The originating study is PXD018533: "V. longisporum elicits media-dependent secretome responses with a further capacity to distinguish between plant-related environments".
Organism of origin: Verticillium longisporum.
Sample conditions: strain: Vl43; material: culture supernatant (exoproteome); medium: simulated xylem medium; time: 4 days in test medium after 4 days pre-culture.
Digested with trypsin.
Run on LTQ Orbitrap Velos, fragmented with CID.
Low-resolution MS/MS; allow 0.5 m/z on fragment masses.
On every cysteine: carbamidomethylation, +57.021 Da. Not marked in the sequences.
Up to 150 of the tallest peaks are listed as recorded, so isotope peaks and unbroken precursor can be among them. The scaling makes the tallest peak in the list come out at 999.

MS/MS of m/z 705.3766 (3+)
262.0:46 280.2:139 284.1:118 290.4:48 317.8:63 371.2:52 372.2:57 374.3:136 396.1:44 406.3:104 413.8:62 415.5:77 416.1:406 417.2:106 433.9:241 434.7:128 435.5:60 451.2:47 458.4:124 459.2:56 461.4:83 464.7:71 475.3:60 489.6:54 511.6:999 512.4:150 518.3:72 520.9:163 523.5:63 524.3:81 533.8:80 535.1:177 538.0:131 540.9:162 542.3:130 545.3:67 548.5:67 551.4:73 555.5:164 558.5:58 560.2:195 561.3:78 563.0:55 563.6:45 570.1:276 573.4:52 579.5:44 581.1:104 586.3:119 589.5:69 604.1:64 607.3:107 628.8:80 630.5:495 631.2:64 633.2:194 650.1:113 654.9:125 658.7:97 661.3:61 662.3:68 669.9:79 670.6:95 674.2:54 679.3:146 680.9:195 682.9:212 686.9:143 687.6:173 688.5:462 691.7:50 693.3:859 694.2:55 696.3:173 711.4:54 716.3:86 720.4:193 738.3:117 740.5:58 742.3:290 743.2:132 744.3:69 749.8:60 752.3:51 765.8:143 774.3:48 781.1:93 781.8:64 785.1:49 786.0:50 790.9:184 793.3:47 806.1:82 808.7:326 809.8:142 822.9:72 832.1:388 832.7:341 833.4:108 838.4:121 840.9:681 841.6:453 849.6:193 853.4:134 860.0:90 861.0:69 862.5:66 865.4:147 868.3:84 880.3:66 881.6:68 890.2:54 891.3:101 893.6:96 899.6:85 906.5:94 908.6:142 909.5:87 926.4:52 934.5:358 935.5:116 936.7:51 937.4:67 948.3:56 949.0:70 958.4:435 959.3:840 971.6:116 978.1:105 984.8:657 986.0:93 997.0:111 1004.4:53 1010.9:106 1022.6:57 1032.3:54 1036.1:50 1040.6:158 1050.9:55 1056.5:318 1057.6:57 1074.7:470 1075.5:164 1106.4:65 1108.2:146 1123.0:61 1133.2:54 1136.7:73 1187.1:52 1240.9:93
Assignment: SCSVPVPVTIPAGTVTSSGAVK
Posterior probability: 85%
Could also be: anything else 15%
Modifications: only the fixed ones | Bond coverage: 10 of 21 | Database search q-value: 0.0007 | Neutral mass: 2113.108 Da | Specificity: one end was not made by the enzyme | Order taken from the database: S1-C2, S3-V4, P5-V6, P7-I10, P11-A12, T14-T16, G19-V21
Peak annotations:
y18++	840.9
b21++	984.8
b6	630.5
y12	1074.7
y20++	934.5
y9	849.6
b10	1040.6
y4	374.3
y12++	538.0
y10	906.5
b19++ or a9	899.6
y5	461.4
y6	548.5